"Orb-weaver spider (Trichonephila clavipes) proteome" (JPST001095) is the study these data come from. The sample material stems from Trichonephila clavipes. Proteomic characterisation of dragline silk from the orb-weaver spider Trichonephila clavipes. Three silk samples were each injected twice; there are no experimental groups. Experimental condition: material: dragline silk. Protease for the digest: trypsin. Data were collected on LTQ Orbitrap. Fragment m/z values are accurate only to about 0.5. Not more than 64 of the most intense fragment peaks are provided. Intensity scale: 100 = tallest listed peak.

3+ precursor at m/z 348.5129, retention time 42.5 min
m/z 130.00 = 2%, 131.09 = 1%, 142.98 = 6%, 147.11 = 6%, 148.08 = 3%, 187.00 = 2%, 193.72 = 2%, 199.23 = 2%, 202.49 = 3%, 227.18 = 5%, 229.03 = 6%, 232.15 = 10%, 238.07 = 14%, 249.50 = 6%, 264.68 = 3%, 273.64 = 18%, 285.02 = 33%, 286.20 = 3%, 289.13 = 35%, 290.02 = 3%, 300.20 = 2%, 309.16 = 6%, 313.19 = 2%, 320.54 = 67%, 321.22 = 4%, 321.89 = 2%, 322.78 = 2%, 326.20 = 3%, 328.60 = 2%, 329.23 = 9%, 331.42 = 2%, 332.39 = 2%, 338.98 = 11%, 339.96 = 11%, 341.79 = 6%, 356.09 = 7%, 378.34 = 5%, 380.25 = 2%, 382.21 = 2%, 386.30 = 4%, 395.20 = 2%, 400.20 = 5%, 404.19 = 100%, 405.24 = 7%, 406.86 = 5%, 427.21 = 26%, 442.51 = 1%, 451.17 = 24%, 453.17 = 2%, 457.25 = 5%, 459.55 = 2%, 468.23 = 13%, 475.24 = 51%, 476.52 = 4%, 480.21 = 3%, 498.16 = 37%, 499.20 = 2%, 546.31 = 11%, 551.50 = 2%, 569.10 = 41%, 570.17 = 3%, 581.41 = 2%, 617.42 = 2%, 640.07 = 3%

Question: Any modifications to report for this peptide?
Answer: No, nothing to report.

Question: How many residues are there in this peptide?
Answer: The peptide has 13 residues.

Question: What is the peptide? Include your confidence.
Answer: AAAAAAAAADGGR
ID confidence: 99%

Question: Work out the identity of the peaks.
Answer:
404.19 → y4
320.54 → b9++
475.24 → y5
569.10 → b8
498.16 → b7
289.13 → y3
285.02 → b4 or b8++
427.21 → b6
451.17 → y11++
273.64 → y6++
238.07 → y5++
546.31 → y6
232.15 → y2
405.24 → y4 M+1
356.09 → b5
142.98 → b2
309.16 → y7++
570.17 → b8 M+1
499.20 → b7 M+1

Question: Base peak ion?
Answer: For m/z 404.19, the assignment is y4: the last 4 residues (DGGR), charge 1+.

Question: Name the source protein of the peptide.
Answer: Major ampullate spidroin 3B variant 3 (MaSp3B3, A0A8X6WIM3), residues 276 to 288 (shared; other genes: 3).

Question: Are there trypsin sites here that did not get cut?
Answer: None.

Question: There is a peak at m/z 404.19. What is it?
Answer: m/z 404.19 is due to y4, that is, the last 4 residues (DGGR), charge 1+.